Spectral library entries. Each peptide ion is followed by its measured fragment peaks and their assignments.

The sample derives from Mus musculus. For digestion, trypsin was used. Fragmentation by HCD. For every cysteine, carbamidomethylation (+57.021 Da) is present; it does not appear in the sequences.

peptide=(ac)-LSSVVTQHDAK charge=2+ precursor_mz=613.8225
86.097 419 Imm-L/I
87.055 46
101.071 68 Imm-Q
102.055 85
110.072 435 Imm-H
110.097 42
115.087 43
120.081 265
128.107 826 a1
129.066 51
129.102 524 y1-H2O
130.086 204 y1-NH3
136.076 480
141.102 42
143.117 46
147.113 320 y1
158.091 46
159.076 51
159.112 63 internal SV-CO
169.133 105
171.112 49
173.128 60
175.119 360
183.113 47
185.091 54
187.107 77 internal SV
187.143 101
197.128 183
200.139 52 y2-H2O
201.123 113 y2-NH3
207.112 125
215.139 307 a2
216.885 131
217.132 42
218.150 203 y2
225.123 247 b2-H2O
226.120 46
228.133 54
233.128 44
234.123 111
235.107 58
240.134 55
243.133 265 b2
244.164 163
246.127 142
251.150 53
253.092 61 internal HD
256.129 51
258.144 45
260.195 90
272.171 999
274.120 136
294.145 184
312.155 450 b3-H2O
330.166 118 b3
333.175 95 y3
334.139 42
355.069 53
355.159 95
355.235 48
356.066 61
357.066 97
358.066 101
389.196 59
393.209 63
411.223 173 b4-H2O
429.229 85 b4
437.181 117
437.725 443
470.235 202 y4
482.199 65 internal TQHD
492.756 47 y9++
539.735 93
542.266 43
553.232 61
563.276 44
581.274 107 y5-NH3
595.287 82
596.341 48
598.289 53 y5
604.271 43
604.818 142 parent-H2O++
605.302 84 parent-NH3++
652.307 64
680.323 73
699.342 425 y6
767.363 61
777.389 164
778.379 61
780.391 44 y7-H2O
788.357 53
798.411 535 y7
828.408 59
874.446 133
875.425 68
897.482 159 y8
981.410 56
984.509 295 y9
1071.549 132 y10
1072.526 63
Reliability: very likely, 90%